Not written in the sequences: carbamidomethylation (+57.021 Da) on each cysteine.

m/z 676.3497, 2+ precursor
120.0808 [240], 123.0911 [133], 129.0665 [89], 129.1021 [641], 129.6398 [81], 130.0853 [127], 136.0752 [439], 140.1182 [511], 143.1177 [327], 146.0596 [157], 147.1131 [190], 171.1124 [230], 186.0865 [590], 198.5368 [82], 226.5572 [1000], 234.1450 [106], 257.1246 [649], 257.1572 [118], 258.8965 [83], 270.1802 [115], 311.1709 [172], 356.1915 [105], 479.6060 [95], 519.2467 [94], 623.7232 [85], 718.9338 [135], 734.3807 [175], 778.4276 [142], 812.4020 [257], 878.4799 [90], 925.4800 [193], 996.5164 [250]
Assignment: ANAVALGNYLMSK, probability 90%
Error: -8.7 ppm
Matched intensity: 46%
Bond coverage: 7 of 12
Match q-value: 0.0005
Neutral mass: 1350.685 Da
Marked peaks:
120.0808 [240] (none), 123.0911 [133] (none), 129.0665 [89] (none), 129.1021 [641] (y1-H2O+), 129.6398 [81] (none), 130.0853 [127] (y1-NH3+), 136.0752 [439] (immonium Y), 140.1182 [511] (none), 143.1177 [327] (none), 146.0596 [157] (none), 147.1131 [190] (y1+), 171.1124 [230] (none), 186.0865 [590] (b2+), 198.5368 [82] (none), 226.5572 [1000] (none), 234.1450 [106] (y2+), 257.1246 [649] (b3+), 257.1572 [118] (none), 258.8965 [83] (none), 270.1802 [115] (none), 311.1709 [172] (none), 356.1915 [105] (b4+), 479.6060 [95] (none), 519.2467 [94] (none), 623.7232 [85] (none), 718.9338 [135] (none), 734.3807 [175] (none), 778.4276 [142] (none), 812.4020 [257] (y7+), 878.4799 [90] (none), 925.4800 [193] (y8+), 996.5164 [250] (y9+)

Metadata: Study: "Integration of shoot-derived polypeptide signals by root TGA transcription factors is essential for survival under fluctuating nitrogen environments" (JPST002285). organism=Arabidopsis thaliana. Proteins were digested with trypsin. The peptide ions were fragmented by HCD; the mass spectrometer was Orbitrap Exploris 480.